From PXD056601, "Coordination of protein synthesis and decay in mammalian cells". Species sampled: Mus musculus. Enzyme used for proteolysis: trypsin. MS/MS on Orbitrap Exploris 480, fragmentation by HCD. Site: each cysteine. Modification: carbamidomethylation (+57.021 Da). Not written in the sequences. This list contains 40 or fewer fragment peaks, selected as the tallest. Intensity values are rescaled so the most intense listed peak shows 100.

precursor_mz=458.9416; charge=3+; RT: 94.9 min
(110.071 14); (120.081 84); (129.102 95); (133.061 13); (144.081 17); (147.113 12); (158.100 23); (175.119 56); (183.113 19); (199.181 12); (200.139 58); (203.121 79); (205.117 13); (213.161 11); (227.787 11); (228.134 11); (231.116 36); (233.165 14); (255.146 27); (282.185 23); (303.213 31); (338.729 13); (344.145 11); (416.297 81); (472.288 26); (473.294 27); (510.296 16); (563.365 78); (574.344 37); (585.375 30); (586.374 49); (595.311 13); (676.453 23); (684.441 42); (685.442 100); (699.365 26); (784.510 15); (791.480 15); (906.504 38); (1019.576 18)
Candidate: NLKLDDLFLKR (confidence 99%)
Formula: C63H107N17O17 | Precursor mass error: -0.1 ppm | Explained intensity: 46% | Bonds covered: 9 of 10 | From protein: Leucine-rich PPR motif-containing protein, mitochondrial (Lrpprc, Q6PB66) | Residues: 1346-1356 | Protein's organism: Mus musculus | Observed mass: 1373.803 Da | Order not fixed by the main ion series: N1-L2
Matched peaks:
| m/z | ion |
|---|---|
| 120.081 | immonium F |
| 416.297 | y3 |
| 563.365 | y4 |
| 200.139 | a2 |
| 175.119 | y1 |
| 906.504 | y7 |
| 574.344 | y9^2+ |
| 303.213 | y2 |
| 699.365 | b6 |
| 282.185 | y4^2+ |
| 676.453 | y5 |
| 510.296 | y8^2+ |
| 791.480 | y6 |
| 338.729 | y5^2+ |
| 344.145 | int. LDD |
| 228.134 | b2 |